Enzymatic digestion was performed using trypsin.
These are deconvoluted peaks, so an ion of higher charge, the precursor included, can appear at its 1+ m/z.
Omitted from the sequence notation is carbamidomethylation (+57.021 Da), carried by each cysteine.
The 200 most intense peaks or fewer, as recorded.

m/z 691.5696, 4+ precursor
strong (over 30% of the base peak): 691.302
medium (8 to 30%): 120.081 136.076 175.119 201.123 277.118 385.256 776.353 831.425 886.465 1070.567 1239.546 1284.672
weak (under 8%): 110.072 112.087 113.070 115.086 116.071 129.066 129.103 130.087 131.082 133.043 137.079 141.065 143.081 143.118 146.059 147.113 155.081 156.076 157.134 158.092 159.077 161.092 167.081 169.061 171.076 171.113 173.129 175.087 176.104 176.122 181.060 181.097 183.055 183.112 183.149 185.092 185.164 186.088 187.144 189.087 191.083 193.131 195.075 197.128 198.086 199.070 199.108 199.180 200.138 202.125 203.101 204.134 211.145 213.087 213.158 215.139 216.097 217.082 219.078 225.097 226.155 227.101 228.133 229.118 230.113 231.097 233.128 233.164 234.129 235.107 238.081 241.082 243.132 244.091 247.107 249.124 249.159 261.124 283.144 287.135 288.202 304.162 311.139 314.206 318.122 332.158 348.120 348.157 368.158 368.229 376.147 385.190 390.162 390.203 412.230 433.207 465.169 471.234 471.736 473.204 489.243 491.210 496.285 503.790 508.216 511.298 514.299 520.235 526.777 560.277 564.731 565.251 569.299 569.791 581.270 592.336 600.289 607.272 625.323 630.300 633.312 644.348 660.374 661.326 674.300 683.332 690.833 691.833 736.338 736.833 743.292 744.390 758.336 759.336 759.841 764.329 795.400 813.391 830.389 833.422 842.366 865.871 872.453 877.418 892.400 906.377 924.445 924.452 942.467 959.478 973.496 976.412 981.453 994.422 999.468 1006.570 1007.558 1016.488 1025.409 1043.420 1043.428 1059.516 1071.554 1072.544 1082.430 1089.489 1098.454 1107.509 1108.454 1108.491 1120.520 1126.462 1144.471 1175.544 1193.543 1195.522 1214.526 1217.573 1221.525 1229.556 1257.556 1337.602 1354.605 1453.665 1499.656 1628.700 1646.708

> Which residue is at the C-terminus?
R (arginine).

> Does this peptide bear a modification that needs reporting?
Yes; oxidation on M5.

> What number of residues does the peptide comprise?
The peptide has 23 residues.

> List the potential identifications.
EESHM(+15.99)LYHTLPYETGQSTEEPLR (confident, 99%)

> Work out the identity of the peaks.
175.119 -> y1 | 288.202 -> y2 | 385.256 -> y3 | 193.131 -> y3^2 | 514.299 -> y4 | 744.390 -> y6 | 831.425 -> y7 | 959.478 -> y8 | 1016.488 -> y9 | 743.292 -> b6 | 906.377 -> b7 | 1043.428 -> b8 | 1144.471 -> b9 | 1257.556 -> b10 | 1354.605 -> b11 | 759.336 -> b12^2 | 1646.708 -> b13 | 158.092 -> y1-NH3 | 368.229 -> y3-NH3 | 496.285 -> y4-H2O | 625.323 -> y5-H2O | 471.234 -> y8-H2O^2 | 471.736 -> y8-NH3^2 | 999.468 -> y9-NH3 | 1229.556 -> y11-NH3 | 241.082 -> b2-H2O | 465.169 -> b4-H2O | 842.366 -> b7-CH4SO | 1025.409 -> b8-H2O | 1126.462 -> b9-H2O | 1239.546 -> b10-H2O | 1453.665 -> b12-CH4SO | 1499.656 -> b12-H2O | 1628.700 -> b13-H2O | 231.097 -> a2 | 287.135 -> internal TGQ | 491.210 -> internal PYET | 110.072 -> imm H | 112.087 -> imm R-NH3 | 136.076 -> imm Y | 137.079 -> imm Y iso1 | 176.122 -> y1 iso1 | 759.841 -> b12^2 iso1

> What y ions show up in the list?
y1, y2, y3, y4, y6, y7, y8 and y9.

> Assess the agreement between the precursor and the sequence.
theoretical_mz=691.5696; error=0.0 ppm.

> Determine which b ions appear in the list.
b6, b7, b8, b9, b10, b11, b12 and b13.